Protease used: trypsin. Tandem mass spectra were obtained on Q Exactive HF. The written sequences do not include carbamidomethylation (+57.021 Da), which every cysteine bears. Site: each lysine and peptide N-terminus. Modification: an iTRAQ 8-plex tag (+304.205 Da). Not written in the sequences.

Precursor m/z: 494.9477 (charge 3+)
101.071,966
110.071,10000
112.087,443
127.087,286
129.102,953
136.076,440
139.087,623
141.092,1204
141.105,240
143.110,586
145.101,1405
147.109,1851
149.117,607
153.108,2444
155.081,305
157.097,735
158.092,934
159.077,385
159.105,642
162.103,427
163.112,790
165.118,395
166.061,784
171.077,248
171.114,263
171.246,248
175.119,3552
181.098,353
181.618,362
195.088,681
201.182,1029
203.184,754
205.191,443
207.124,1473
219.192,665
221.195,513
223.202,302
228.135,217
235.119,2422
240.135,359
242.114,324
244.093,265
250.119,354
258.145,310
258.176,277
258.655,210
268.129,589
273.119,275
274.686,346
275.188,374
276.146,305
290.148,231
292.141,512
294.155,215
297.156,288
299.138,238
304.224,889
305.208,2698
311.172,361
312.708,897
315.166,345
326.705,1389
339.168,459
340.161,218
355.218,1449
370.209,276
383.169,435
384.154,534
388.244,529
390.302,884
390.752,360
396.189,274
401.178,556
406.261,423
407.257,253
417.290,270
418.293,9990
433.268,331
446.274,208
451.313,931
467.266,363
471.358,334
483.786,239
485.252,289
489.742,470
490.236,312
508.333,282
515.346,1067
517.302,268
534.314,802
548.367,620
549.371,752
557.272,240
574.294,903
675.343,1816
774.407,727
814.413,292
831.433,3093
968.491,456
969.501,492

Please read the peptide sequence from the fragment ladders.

The neutral mass calculated from the precursor m/z 494.9477 and charge 3+ is 1481.821 Da.

y ions: C-terminus first, starting mass water plus a proton (19.018):
y1 175.119: +156.101 = R
y2 290.148: +115.029 = D
y? 574.294: +284.146 = a mass that would fit F + H, or Q + R
y? 675.343: +101.049 = T
y? 774.407: +99.064 = V
y? 831.433: +57.026 = G
y? 968.491: +137.058 = H
From the last y ion to the whole peptide (MH+): 514.34 = a mass that would fit L/I + P, after taking off the terminal +304.21

b series read N-terminus first; origin at a proton (1.007):
b1 418.293: +417.286 = L/I with the terminal +304.21
b2 515.346: +97.053 = P

Sequence with mass gaps: LPHGVT<284.146>DR. Each L may be isoleucine.

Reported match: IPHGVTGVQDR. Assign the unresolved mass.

- GVQ: calculated 284.148, observed 284.146
Peptide mass: 1481.826 Da (calculated).

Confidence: firm
Peak labels: Q immonium at 101.071; H immonium at 110.071; R-NH3 immonium at 112.087; internal GV-CO at 129.102; internal GV at 157.097; y1-NH3 at 158.092; internal TG at 159.077; y1 at 175.119; internal HG at 195.088; internal PH-CO at 207.124; internal VQ at 228.135; internal PH at 235.119; internal GVT-H2O at 240.135; internal QD at 244.093; internal GVT at 258.145; y2-NH3 at 273.119; y2 at 290.148; internal PHG at 292.141; internal HGV at 294.155; internal GVTG at 315.166; b3^2 at 326.705; b4^2 at 355.218; a1 at 390.302; y3-NH3 at 401.178; b1 at 418.293; b6-H2O^2 at 446.274; b7^2 at 483.786; b2 at 515.346; y5-NH3 at 557.272; y5 at 574.294; y6 at 675.343; y7 at 774.407; y8-NH3 at 814.413; y8 at 831.433; y9 at 968.491; y9 M+1 at 969.501